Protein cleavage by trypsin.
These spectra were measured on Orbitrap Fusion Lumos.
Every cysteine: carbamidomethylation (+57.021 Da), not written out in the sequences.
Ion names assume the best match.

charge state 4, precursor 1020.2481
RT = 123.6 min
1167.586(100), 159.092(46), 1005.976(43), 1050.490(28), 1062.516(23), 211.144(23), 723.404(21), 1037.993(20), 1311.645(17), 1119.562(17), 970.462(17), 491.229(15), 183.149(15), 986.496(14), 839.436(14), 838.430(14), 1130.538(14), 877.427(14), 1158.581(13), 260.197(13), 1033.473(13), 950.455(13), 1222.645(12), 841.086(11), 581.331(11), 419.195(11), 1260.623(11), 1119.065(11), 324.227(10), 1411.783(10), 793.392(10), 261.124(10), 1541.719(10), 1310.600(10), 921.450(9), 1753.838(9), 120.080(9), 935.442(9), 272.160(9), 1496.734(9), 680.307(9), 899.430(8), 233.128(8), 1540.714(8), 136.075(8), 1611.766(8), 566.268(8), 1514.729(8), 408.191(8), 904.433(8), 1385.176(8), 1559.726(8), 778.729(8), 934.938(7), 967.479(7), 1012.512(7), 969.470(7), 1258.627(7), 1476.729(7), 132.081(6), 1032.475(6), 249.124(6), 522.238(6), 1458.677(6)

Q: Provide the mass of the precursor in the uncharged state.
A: From (m/z − 1.00728) × 4 we get 4076.963 Da.

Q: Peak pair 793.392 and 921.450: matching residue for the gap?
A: That is a gap of 128.058, so it matches glutamine (Q) (residue mass 128.059).

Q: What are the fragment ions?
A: {"260.197": "y2", "723.404": "y6", "838.430": "y7", "967.479": "y8", "1130.538": "y9", "1258.627": "y10", "1476.729": "y12", "1753.838": "y15", "877.427": "y15^2+", "934.938": "y16^2+", "970.462": "y17^2+", "1005.976": "y18^2+", "1062.516": "y19^2+", "1119.065": "y20^2+", "1167.586": "y21^2+", "778.729": "y21^3+", "1260.623": "y22^2+", "1514.729": "y26^2+", "272.160": "b3", "419.195": "b4", "566.268": "b5", "680.307": "b6", "793.392": "b7", "921.450": "b8", "1050.490": "b9", "1310.600": "b11", "950.455": "y8-17", "1158.581": "y21-18^2+", "904.433": "b8-17", "986.496": "b9-64", "1032.475": "b9-18", "1033.473": "b9-17", "1540.714": "b13-18", "1611.766": "b28-18^2+", "183.149": "internal PL-28", "211.144": "internal PL", "233.128": "internal PY-28", "249.124": "internal FT", "261.124": "internal PY", "324.227": "internal PLI", "408.191": "internal PYF", "522.238": "internal LM[+15.9949]FN", "581.331": "internal PLIAAD", "120.080": "immonium F", "136.075": "immonium Y", "159.092": "immonium W", "839.436": "y7 isotope", "935.442": "y16^2+ isotope", "1119.562": "y20^2+ isotope", "1541.719": "b13-18 isotope"}

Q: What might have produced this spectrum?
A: SALM[+15.9949]FNLQEPYFTWPLIAADGGYAFKYEN[+0.9840]GKYDIK [0.99]